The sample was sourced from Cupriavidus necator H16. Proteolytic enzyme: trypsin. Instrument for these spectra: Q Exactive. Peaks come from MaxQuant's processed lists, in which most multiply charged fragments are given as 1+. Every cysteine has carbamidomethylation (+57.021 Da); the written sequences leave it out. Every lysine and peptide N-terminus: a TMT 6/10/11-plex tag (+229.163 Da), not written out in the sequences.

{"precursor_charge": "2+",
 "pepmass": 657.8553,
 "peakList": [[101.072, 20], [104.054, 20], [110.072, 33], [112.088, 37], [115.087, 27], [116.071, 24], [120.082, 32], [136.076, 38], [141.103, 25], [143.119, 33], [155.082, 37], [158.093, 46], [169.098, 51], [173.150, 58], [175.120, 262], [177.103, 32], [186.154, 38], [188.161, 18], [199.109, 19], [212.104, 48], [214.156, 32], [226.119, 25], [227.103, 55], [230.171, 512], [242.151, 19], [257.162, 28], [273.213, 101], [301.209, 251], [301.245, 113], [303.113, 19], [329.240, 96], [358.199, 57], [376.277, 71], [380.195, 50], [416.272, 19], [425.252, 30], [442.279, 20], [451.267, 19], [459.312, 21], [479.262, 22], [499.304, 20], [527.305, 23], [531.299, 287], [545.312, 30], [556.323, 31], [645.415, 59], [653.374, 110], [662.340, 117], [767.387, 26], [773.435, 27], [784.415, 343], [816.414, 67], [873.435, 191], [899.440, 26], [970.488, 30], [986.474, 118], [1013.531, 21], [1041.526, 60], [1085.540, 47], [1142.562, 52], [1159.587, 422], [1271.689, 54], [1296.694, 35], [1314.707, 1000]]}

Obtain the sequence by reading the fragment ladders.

The precursor appears at m/z 657.8553 with charge 2+; its neutral mass is 1313.696 Da.

y series, read from the C-terminus, beginning at water plus a proton (19.018):
y1 175.120: +156.102 = R
y(n) 442.279: +267.159 = an unassigned stretch
y(n) 499.304: +57.025 = G
y(n) 556.323: +57.019 = G
y(n) 653.374: +97.051 = P
y(n) 784.415: +131.041 = M
y(n) 899.440: +115.025 = D
y(n) 986.474: +87.034 = S
The whole peptide (MH+) lies 328.23 above the last y ion, matching V with the terminal +229.16

b ions: N-terminus first, starting mass one proton (1.007):
b1 329.240: +328.233 = V with the terminal +229.16
b2 416.272: +87.032 = S
b3 531.299: +115.027 = D
b4 662.340: +131.041 = M
b6 816.414: +154.074 = a gap that fits G + P (order open)
b7 873.435: +57.021 = G
b8 970.488: +97.053 = P
b9 1041.526: +71.038 = A
Delta (MH+ - H2O - last b): 255.17 = a gap that fits R + V (order open)

Given the precursor mass, the b ion at 1041.526 and the y ion at 175.120 break bonds that are 99.06 apart: V

Peptide match VSDMPGGPAVR; calc. mass 1313.696 Da.

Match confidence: 0.99
Peaks accounted for: y1 = 175.120, y4 = 442.279, y5 = 499.304, y6 = 556.323, y7 = 653.374, y8 = 784.415, y9 = 899.440, y10 = 986.474, b1 = 329.240, b2 = 416.272, b3 = 531.299, b4 = 662.340, b6 = 816.414, b7 = 873.435, b8 = 970.488, b9 = 1041.526, y1-NH3 = 158.093, y2-NH3 = 257.162, y4-NH3 = 425.252, y8-NH3 = 767.387, a1 = 301.245, a9 = 1013.531, p = 1314.707, internal PGG = 212.104, internal GPA = 226.119, internal PGGPA = 380.195, internal PGGPAV = 479.262, imm M = 104.054, imm R-NH3 = 112.088, intact tag = 230.171